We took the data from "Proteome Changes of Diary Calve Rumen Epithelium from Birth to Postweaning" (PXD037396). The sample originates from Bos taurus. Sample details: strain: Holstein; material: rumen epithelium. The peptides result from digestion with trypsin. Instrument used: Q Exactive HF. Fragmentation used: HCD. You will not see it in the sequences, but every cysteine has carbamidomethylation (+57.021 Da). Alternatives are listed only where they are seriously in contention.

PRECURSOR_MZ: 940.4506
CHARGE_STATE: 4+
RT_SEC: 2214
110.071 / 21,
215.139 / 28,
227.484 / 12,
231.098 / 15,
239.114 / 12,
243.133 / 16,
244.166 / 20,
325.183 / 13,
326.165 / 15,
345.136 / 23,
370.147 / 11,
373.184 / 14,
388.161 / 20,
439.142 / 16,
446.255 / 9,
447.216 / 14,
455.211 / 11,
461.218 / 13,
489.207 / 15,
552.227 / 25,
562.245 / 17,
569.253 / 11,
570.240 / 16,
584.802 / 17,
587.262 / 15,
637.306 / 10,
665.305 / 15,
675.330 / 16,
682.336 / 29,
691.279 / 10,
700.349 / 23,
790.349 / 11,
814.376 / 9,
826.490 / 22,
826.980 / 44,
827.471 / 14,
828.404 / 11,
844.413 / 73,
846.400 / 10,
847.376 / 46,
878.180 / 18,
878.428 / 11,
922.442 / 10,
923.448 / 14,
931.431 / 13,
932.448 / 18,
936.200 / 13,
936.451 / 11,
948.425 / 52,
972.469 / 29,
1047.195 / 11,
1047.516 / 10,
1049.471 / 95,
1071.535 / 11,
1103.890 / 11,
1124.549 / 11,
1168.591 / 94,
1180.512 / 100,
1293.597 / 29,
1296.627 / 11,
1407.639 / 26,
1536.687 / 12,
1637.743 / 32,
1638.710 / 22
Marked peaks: 110.071 [H immonium] | 325.183 [int QPV] | 345.136 [int ESQ] | 370.147 [b3-H2O] | 373.184 [int PFQ] | 388.161 [b3] | 489.207 [b4] | 584.802 [y10++] | 691.279 [b6] | 844.413 [y7] | 936.200 [precursor-NH3++++] | 936.451 [precursor-NH3++++ iso1] | 972.469 [y8] | 1047.195 [y28+++] | 1071.535 [y9] | 1124.549 [y30+++] | 1168.591 [y10]
Potential peptides:
* YSHTMAEAVNEARPM[Oxidation]AFKPAPFQPVQPEESQVR, probability 0.80
* YSHTM[Oxidation]AEAVNEARPMAFKPAPFQPVQPEESQVR, probability 0.05
These differ only in where the modification sits.
From protein: Alpha-2-macroglobulin like 1 (A2ML1, F1MB32); Measured neutral mass: 3757.773 Da
Further peaks fit a co-eluting peptide: EITENLMTTGDLDQDGK/2 at m/z 940.43, with 243.133 [b2] | 447.216 [y4] | 562.245 [y5] | 587.262 [b5] | 675.330 [y6] | 700.349 [b6] | 790.349 [y7] | 847.376 [y8] | 948.425 [y9] | 1049.471 [y10] | 1180.512 [y11] | 1293.597 [y12] | 1407.639 [y13] | 1536.687 [y14]